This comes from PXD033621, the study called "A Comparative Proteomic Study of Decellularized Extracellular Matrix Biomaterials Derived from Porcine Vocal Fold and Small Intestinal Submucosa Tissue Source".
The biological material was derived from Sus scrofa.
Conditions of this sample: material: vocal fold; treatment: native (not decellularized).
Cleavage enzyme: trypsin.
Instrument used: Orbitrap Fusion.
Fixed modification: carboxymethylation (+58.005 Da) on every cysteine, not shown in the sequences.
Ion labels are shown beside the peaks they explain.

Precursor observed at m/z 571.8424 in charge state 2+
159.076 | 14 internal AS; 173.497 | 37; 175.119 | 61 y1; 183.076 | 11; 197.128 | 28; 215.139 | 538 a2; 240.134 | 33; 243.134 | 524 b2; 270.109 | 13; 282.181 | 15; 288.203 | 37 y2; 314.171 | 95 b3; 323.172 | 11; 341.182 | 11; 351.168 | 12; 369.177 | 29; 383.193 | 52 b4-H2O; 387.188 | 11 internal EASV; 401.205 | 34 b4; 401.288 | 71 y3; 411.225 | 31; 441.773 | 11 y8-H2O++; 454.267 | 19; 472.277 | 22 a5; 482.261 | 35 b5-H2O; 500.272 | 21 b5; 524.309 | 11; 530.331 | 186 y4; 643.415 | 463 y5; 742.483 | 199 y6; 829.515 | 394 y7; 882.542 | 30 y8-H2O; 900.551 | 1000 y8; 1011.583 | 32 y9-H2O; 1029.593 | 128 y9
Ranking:
1. LEASVLELLR | 0.99
Modifications: none | Calculated monoisotopic mass: 1141.6707 Da | Error: -0.4 ppm | Matched intensity: 94% | Backbone bonds with an ion: 9 of 9 | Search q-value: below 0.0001 | Precursor neutral mass: 1141.670 Da